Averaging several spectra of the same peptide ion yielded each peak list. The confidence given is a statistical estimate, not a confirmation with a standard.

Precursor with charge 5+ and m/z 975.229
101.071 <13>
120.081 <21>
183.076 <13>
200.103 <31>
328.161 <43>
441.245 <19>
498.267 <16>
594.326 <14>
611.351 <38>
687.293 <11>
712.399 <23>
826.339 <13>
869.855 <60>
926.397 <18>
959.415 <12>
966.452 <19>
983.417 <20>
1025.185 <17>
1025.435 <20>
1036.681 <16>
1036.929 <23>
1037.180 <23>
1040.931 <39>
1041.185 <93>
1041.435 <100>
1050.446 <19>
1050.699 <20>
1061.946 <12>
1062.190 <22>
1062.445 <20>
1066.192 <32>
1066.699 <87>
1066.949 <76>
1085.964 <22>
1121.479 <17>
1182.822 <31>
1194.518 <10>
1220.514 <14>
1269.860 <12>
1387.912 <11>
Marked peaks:
101.071 → imm(Q)
120.081 → imm(F)
183.076 → b2-NH3
200.103 → b2
328.161 → b3
441.245 → b4
498.267 → b5
594.326 → b6-NH3
611.351 → b6
687.293 → y11++
712.399 → b7
826.339 → y13++
869.855 → y14++
926.397 → y15++
959.415 → y8
983.417 → y16++
1182.822 → y30+++
1194.518 → y20++
1220.514 → y31+++
Sequence: AQQLGITPEQM[Oxidation]IGEM[Oxidation]SQEHQTDFAGFNISYDNYHSTHSEENR
Confidence in the match: fairly high, 90%
Modified residues: oxidation on M11 and oxidation on M15
Molecular formula: C205H303N59O76S2
Bond coverage: 15 of 41
Protein: Methionine--tRNA ligase (metG, P00959)
Location: 63-104
Species: Escherichia coli

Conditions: The sample material stems from Escherichia coli. Precursor fragmentation: HCD.